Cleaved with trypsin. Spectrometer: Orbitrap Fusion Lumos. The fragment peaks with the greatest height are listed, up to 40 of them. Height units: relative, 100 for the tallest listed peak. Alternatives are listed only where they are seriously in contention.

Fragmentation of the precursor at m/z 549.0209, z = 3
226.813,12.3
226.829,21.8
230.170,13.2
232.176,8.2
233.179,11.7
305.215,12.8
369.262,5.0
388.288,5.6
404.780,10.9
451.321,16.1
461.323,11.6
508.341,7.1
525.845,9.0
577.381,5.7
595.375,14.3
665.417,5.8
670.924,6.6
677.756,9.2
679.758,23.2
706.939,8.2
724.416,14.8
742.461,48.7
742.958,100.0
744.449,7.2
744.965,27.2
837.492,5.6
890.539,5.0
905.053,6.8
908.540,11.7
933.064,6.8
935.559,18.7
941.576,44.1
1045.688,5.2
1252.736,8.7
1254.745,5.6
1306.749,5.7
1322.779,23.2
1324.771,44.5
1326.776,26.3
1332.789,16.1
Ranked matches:
1. [TMTpro]-K[TMTpro]AIESGK[TMTpro] (confidence 99%)
Mods: a TMTpro tag on the N-terminus, a TMTpro tag on K1 and a TMTpro tag on K7; Calculated monoisotopic mass: 1644.0392 Da; Matched intensity: 17%; Backbone bonds with an ion: 6 of 6; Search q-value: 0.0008; Residues the ladder does not order: none
What each peak is:
ion	m/z
y1	451.32
y4	724.42
y3	595.38
cleaved tag	305.22
y6	908.54
b3^2	461.32
b2^2	404.78
b4^2	525.85
y2	508.34
b1^2	369.26